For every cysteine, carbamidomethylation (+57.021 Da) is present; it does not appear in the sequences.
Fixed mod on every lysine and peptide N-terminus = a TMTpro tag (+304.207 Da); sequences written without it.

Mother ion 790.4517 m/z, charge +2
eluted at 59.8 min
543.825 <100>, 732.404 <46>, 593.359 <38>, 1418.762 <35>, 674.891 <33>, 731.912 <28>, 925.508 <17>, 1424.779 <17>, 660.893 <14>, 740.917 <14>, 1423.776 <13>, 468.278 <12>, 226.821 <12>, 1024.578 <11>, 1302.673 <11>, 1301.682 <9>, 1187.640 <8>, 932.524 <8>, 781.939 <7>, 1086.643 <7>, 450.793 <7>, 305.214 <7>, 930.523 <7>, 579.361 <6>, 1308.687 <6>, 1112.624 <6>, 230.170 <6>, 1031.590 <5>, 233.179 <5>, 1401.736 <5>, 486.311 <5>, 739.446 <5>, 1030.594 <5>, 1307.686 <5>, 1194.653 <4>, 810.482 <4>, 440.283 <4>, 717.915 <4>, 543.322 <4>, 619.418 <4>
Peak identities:
mz,ion
305.21,whole tag
440.28,a1
468.28,b1
543.83,b4++
593.36,b5++
674.89,b6++
731.91,b7++
781.94,p-NH3++
1086.64,b4
1112.62,y7
Peptide matches: {"YKADVYNV": "very high"}
Chemical formula: C61[13C]14H116N12[15N]4O20
Precursor error: -0.9 ppm
Bonds covered: 5 of 7
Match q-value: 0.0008
Protein match: Probable UDP-glucose 4-epimerase (Bd1678, Q6MMF5)
Location: 320-327
Organism: Bdellovibrio bacteriovorus
Precursor neutral mass: 1578.889 Da
Stretches of unproven order: K2-D4

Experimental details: The sample was obtained from Bdellovibrio bacteriovorus HD100. Experimental condition: strain: HD100 and K-12 MG1655; material: cell pellet; genotype: wild type; medium: Ca/HEPES buffer. Digestion: trypsin. Recorded on Orbitrap Fusion Lumos.